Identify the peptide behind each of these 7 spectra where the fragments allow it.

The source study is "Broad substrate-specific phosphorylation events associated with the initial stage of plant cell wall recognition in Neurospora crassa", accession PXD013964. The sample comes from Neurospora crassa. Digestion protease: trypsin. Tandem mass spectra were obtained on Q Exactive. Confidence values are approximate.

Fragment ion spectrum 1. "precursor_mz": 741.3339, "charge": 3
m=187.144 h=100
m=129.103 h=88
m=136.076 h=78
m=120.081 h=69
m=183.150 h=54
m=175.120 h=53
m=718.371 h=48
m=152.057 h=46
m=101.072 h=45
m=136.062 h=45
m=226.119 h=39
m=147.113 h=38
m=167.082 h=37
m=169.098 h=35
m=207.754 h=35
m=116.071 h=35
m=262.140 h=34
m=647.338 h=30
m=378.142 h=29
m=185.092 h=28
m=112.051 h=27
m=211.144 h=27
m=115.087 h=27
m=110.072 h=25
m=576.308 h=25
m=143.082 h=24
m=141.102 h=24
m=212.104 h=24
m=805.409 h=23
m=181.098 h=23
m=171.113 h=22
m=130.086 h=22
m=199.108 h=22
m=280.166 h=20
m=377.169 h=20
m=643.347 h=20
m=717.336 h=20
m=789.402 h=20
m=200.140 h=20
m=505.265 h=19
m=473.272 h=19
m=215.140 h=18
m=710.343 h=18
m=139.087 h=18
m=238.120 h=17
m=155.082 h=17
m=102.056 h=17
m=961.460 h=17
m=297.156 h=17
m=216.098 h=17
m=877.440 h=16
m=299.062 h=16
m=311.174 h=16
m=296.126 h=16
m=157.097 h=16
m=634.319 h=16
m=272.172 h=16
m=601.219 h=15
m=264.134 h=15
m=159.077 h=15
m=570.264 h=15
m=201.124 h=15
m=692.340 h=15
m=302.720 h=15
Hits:
- TIPIS[+79.9663]PEGGNTNGDAAAAKDDK (0.70)
- TIPISPEGGNT[+79.9663]NGDAAAAKDDK (0.15)
Too few site-determining ions to place the modification firmly.
Protein match: Eukaryotic translation initiation factor 4E (NCU02076, Q7SEY8); Residues: 9-30; Measured neutral mass: 2220.980 Da
Labelled peaks (best match): E immonium = 102.056; y1-H2O = 129.103; y1-NH3 = 130.086; y1 = 147.113; a2 = 187.144; b2 = 215.140; y2 = 262.140; y3 = 377.169; internal PIS[+79.9663] = 378.142; y4 = 505.265; y5 = 576.308; y6 = 647.338; y7 = 718.371; y8 = 789.402; y10 = 961.460

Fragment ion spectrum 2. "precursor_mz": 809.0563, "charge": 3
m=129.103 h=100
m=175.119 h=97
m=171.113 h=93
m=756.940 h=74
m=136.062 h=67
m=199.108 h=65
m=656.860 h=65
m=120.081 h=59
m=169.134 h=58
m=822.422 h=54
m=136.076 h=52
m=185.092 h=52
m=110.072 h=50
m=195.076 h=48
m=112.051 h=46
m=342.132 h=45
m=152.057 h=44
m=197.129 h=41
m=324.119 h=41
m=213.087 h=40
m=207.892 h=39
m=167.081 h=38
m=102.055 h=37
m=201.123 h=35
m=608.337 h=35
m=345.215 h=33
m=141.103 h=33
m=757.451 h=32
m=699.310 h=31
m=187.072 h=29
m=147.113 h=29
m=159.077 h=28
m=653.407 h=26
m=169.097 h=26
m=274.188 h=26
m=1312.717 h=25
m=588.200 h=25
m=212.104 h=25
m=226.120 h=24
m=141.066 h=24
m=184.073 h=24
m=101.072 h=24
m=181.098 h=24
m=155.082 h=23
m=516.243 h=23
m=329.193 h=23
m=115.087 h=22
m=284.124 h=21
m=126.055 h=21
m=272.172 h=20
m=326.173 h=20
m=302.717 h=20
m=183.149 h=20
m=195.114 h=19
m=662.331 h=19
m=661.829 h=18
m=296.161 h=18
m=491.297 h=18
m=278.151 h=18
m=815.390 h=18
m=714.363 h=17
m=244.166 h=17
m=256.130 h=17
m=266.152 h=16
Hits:
- TPPVVAS[+79.9663]T[+79.9663]PTPPPAKPTAPSHGR selected as M+2 (0.45)
- TPPVVAST[+79.9663]PT[+79.9663]PPPAKPTAPSHGR selected as M+2 (0.30)
- TPPVVAS[+79.9663]TPT[+79.9663]PPPAKPTAPSHGR selected as M+2 (0.15)
Too few site-determining ions to place the modification firmly.
Protein match: MIF4G domain-containing protein (NCU07868, U9WGE0); Residues: 585-607; Measured neutral mass: 2424.147 Da (M+2 peak)
Labelled peaks (best match): H immonium = 110.072; a2 = 171.113; y1 = 175.119; b2-H2O = 181.098; b2 = 199.108; internal APS = 256.130; internal PPA = 266.152; b3-H2O = 278.151; b3 = 296.161; internal PPPAK = 491.297; y12 2+ = 608.337; y13 2+ = 656.860; y8 = 822.422; y13 = 1312.717

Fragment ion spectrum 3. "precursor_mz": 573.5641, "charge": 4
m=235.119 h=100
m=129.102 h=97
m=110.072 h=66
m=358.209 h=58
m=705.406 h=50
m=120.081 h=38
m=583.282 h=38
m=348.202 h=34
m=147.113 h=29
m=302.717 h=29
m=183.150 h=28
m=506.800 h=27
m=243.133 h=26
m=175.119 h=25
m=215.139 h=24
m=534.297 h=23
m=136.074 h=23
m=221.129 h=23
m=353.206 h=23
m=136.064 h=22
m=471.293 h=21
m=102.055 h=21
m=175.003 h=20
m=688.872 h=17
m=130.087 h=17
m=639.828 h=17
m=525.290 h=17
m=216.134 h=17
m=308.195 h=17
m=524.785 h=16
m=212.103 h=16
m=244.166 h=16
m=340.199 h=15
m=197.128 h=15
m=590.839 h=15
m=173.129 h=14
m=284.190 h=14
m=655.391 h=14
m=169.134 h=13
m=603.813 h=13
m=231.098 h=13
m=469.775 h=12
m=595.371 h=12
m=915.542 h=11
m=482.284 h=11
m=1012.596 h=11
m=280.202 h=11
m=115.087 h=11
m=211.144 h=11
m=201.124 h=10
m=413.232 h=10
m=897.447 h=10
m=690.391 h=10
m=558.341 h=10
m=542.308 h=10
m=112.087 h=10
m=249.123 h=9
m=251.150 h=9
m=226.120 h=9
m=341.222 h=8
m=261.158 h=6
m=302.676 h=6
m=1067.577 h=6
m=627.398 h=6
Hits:
- RKQS[+79.9663]ITELELPPIPHLPNK selected as M+1 (0.65)
- RKQSIT[+79.9663]ELELPPIPHLPNK selected as M+1 (0.30)
Too few site-determining ions to place the modification firmly.
Protein match: Sec7 domain-containing protein (NCU02347, Q7S408); Residues: 509-527; Measured neutral mass: 2290.227 Da (M+1 peak)
Labelled peaks (best match): E immonium = 102.055; H immonium = 110.072; R-NH3 immonium = 112.087; y1-H2O = 129.102; y1-NH3 = 130.087; y1 = 147.113; y2 = 261.158; internal LPP = 308.195; y3-H2O = 340.199; internal IPH = 348.202; y6 2+ = 353.206; y3 = 358.209; b7-H3PO4 2+ = 413.232; b8-H3PO4 2+ = 469.775; y4 = 471.293; b4-H3PO4 = 482.284; y9 2+ = 506.800; b9-H3PO4 2+ = 534.297; internal PPIPH = 542.308; internal PIPHL = 558.341; b9 2+ = 583.282; b10-H3PO4 2+ = 590.839; b5-H3PO4 = 595.371; b10 2+ = 639.828; internal PPIPHL = 655.391; y6 = 705.406; y8 = 915.542; y9 = 1012.596; y18 2+ = 1067.577

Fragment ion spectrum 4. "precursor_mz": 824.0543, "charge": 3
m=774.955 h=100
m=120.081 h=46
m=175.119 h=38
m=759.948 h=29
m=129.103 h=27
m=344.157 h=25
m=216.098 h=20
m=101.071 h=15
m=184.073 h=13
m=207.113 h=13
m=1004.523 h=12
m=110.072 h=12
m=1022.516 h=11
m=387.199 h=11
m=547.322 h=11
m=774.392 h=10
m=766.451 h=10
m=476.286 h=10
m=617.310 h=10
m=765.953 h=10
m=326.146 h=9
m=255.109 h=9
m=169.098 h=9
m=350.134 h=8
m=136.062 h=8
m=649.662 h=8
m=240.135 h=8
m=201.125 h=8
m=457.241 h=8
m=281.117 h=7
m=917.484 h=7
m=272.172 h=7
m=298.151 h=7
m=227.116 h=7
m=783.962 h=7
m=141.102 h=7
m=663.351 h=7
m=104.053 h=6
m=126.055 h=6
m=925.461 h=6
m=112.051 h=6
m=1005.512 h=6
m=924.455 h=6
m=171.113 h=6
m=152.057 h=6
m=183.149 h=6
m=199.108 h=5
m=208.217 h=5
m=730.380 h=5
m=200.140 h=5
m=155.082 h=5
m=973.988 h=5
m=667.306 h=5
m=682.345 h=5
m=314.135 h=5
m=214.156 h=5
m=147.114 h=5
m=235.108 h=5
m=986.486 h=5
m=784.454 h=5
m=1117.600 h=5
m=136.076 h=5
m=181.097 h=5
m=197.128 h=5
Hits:
- SQQIPTDPAANMLSGS[+79.9663]MLASTLR selected as M+1 (0.70)
- SQQIPTDPAANMLS[+79.9663]GSMLASTLR selected as M+1 (0.20)
Too few site-determining ions to place the modification firmly.
Protein match: Vacuolar membrane-associated protein iml1 (iml1, Q7S9J6); Residues: 905-927; Measured neutral mass: 2469.141 Da (M+1 peak)
Labelled peaks (best match): Q immonium = 101.071; M immonium = 104.053; y1 = 175.119; b2 = 216.098; internal PAA = 240.135; internal PTD = 314.135; b3-H2O = 326.146; b3 = 344.157; b4 = 457.241; y4 = 476.286; y5 = 547.322; y9-H3PO4 = 917.484; y10-H3PO4 = 1004.523; y11-H3PO4 = 1117.600

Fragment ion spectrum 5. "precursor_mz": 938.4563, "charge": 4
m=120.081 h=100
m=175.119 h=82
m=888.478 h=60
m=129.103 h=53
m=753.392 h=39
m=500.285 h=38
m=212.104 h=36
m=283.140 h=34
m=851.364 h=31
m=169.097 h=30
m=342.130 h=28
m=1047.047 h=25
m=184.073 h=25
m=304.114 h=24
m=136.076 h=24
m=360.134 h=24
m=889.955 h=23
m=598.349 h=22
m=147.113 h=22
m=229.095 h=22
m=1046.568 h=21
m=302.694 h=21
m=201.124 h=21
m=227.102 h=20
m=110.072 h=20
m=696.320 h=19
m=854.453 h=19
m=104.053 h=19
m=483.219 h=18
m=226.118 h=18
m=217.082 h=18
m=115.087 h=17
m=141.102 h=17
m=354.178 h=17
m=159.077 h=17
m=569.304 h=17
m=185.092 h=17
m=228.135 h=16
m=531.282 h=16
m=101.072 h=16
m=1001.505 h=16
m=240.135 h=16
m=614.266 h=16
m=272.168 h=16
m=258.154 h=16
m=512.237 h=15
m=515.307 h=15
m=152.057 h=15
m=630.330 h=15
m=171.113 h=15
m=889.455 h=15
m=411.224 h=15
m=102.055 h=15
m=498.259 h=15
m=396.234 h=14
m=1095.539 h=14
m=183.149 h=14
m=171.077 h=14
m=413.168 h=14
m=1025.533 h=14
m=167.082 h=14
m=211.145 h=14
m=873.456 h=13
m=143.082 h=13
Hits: no confident match
Measured neutral mass: 3749.796 Da

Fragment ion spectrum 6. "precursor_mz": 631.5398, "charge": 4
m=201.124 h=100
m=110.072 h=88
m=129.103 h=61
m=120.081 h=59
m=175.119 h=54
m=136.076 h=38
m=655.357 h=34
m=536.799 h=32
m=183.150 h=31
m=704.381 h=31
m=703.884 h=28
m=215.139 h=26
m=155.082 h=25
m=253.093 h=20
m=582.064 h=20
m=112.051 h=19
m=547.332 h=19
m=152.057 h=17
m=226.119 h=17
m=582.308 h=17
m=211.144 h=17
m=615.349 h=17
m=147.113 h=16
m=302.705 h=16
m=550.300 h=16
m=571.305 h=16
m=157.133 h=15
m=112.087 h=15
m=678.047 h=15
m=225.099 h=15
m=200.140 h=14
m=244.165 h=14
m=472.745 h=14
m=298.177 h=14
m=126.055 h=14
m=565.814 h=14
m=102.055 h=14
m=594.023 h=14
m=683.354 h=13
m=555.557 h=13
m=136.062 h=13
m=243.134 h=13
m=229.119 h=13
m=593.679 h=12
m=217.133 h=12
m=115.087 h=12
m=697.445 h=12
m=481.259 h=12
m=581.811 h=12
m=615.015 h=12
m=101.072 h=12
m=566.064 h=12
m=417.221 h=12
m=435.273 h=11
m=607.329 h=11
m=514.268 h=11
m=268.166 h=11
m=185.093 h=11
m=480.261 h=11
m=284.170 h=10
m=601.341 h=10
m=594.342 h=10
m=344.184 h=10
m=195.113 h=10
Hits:
- DNRKS[+79.9663]HLQPQLS[+79.9663]PSSHDFLR selected as M+1 (0.80)
- DNRKS[+79.9663]HLQPQLSPS[+79.9663]SHDFLR selected as M+1 (0.05)
Too few site-determining ions to place the modification firmly.
Protein match: Mitogen activated protein kinase kinase 2 (mek-2, V5ILY0); Residues: 347-366; Measured neutral mass: 2522.130 Da (M+1 peak)
Labelled peaks (best match): Q immonium = 101.072; H immonium = 110.072; R-NH3 immonium = 112.087; F immonium = 120.081; y1 = 175.119; y5 2+ = 344.184; b7-H3PO4 2+ = 417.221; y3 = 435.273; b8-H3PO4 2+ = 481.259; b4 = 514.268; y4 = 550.300; y12-H3PO4 2+ = 683.354

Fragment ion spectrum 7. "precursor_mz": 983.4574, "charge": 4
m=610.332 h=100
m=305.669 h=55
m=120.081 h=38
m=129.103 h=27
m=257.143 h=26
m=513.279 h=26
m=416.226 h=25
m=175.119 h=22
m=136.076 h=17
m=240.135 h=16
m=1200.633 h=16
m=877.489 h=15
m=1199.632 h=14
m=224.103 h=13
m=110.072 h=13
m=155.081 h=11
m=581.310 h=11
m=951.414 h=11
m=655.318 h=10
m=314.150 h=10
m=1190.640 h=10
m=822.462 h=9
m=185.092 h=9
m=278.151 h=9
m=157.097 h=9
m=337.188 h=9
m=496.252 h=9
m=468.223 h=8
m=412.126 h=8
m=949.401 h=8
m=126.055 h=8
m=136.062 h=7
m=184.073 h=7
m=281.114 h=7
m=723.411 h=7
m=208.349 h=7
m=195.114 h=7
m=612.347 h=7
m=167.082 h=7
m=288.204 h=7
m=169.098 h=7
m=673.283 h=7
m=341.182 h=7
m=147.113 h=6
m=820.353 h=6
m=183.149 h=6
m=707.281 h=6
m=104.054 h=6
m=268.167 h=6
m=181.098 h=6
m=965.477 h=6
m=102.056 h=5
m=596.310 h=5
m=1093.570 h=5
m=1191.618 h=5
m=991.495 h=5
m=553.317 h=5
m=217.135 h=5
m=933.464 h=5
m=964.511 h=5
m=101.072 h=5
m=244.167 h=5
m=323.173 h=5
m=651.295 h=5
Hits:
- EKT[+79.9663]PPPEDAAVNPLHQTLAYDATTPFS[+79.9663]PGLPPPSGR selected as M+2 (0.25)
- EKT[+79.9663]PPPEDAAVN[+0.9840]PLHQT[+79.9663]LAYDATTPFSPGLPPPSGR selected as M+1 (0.15)
- EKT[+79.9663]PPPEDAAVNPLHQTLAYDATT[+79.9663]PFSPGLPPPSGR selected as M+2 (0.15)
- EKTPPPEDAAVNPLHQTLAYDATT[+79.9663]PFS[+79.9663]PGLPPPSGR selected as M+2 (0.05)
Measured neutral mass: 3929.800 Da (M+2 peak)
Labelled peaks (best match): Q immonium = 101.072; a1 = 102.056; H immonium = 110.072; F immonium = 120.081; Y immonium = 136.076; internal PG = 155.081; internal PS-CO = 157.097; internal PS-H2O = 167.082; y1 = 175.119; internal PS = 185.092; internal PP = 195.114; b2-H2O = 240.135; y5 2+ = 257.143; internal PGL = 268.167; y6 2+ = 305.669; b3-H3PO4 = 341.182; internal PFS[+79.9663] = 412.126; y4 = 416.226; y5-NH3 = 496.252; y5 = 513.279; y6 = 610.332; y7 = 723.411; y9 = 877.489; y11-H3PO4 = 1093.570; y12-H3PO4 = 1190.640